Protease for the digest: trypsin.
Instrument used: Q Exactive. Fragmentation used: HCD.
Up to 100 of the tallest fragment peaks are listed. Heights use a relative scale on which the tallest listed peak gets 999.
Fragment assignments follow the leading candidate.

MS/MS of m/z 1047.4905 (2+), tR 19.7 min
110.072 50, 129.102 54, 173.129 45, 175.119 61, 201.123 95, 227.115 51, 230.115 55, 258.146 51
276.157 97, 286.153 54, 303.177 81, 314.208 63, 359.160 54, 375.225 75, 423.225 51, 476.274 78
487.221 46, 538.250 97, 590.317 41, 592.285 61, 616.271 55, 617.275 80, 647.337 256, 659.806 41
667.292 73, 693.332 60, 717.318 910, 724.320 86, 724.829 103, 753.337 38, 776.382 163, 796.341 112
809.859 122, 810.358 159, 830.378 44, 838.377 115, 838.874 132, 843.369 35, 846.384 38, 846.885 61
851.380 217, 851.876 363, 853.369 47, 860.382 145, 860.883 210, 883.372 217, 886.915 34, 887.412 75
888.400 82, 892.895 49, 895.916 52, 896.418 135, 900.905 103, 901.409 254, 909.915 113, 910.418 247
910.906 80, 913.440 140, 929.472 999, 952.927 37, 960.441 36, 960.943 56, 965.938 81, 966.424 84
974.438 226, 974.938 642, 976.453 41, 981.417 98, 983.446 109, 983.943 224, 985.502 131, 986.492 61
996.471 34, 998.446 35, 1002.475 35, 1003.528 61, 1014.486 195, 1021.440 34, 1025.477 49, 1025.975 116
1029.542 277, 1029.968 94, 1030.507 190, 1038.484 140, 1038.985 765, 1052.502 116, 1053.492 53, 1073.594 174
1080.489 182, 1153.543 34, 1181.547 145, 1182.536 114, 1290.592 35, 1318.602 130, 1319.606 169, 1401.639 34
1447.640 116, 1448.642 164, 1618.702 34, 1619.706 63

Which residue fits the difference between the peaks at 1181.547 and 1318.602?
A residue mass of 137.059, that of histidine (H), matches the observed gap of 137.055.

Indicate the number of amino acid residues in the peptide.
It contains 18 residues.

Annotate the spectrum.
1038.99 = p-NH3++, 851.88 = b(15)-NH3++, 647.34 = y(6), 901.41 = b(16)-NH3++, 974.44 = b(17)++, 851.38 = b(15)-H2O++, 860.88 = b(15)++ isotope, 1014.49 = y(9), 1080.49 = b(9), 1319.61 = b(11) isotope, 1448.64 = b(12) isotope, 776.38 = y(7), 810.36 = b(14)++ isotope, 860.38 = b(15)++, 1181.55 = b(10), 913.44 = y(8), 1038.48 = p-H2O++, 896.42 = y(8)-NH3, 1318.60 = b(11), 809.86 = b(14)++, 1052.50 = a(9), 1447.64 = b(12), 909.92 = b(16)++, 900.91 = b(16)-H2O++, 981.42 = b(8), 276.16 = y(2), 724.32 = b(12)++, 476.27 = y(4), 375.23 = y(3), 1619.71 = b(14) isotope, 592.29 = b(5), 693.33 = b(6), 129.10 = y(1)-H2O, 227.12 = b(2)-NH3, 258.15 = y(2)-H2O, 110.07 = imm. H, 853.37 = b(7), 590.32 = y(5), 659.81 = b(11)++, 1153.54 = a(10), 1618.70 = b(14), 1401.64 = y(12), 996.47 = y(9)-H2O

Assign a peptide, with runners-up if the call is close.
SRNSFTC(+57.02)QVTHEGNTVEK - 99%

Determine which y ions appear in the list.
y2, y3, y4, y5, y6, y7, y8, y9 and y12.

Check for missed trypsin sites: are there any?
Missed after R2; count 1.

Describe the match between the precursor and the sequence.
m/z calculated: 1047.4871. Resulting error: +3.3 ppm.

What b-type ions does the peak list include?
b5, b6, b7, b8, b9, b10, b11, b12, b14, b15, b16 and b17.